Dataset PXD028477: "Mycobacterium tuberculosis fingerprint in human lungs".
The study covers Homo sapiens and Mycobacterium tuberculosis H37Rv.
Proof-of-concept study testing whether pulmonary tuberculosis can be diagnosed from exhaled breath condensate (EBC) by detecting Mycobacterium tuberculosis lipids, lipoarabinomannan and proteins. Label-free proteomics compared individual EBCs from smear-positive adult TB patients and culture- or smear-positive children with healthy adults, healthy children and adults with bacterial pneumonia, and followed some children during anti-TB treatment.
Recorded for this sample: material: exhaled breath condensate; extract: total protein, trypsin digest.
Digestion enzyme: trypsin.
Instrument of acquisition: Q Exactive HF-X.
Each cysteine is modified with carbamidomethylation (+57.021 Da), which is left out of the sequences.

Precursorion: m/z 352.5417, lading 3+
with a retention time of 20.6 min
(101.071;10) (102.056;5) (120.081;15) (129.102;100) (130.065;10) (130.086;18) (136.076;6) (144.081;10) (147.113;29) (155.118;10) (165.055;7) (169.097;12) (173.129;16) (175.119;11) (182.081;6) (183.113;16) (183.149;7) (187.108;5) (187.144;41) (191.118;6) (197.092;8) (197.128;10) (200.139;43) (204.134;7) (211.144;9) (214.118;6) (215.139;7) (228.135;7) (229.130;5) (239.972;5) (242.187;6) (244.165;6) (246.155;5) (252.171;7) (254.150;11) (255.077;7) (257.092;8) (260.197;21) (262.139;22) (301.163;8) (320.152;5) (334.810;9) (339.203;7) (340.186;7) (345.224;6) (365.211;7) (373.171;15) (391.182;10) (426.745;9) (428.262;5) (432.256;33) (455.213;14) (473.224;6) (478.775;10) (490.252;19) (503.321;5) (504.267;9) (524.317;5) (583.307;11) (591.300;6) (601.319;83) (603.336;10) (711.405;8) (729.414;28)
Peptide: VNIKPLEDK
ID confidence: firm, 99%
Modified residues: none
Molecular formula: C47H82N12O15
Monoisotopic mass: 1054.6023 Da
Precursor error: +1.0 ppm
Explained intensity: 45%
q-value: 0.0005
Protein match: Co-chaperonin GroES (groES, P9WPE5)
Taxon: Mycobacterium tuberculosis
Observed mass: 1054.603 Da
Residues whose order the peaks leave open: none
Peaks accounted for: 102.056 Imm-E, 129.102 y1-18, 130.086 y1-17, 147.113 y1, 197.092 b2-17, 214.118 b2, 262.139 y2, 301.163 y5^2, 340.186 internal PLE, 365.211 y6^2, 373.171 y3-18, 391.182 y3, 455.213 internal PLED, 478.775 y8^2, 504.267 y4, 583.307 y5-18, 601.319 y5, 711.405 y6-18, 729.414 y6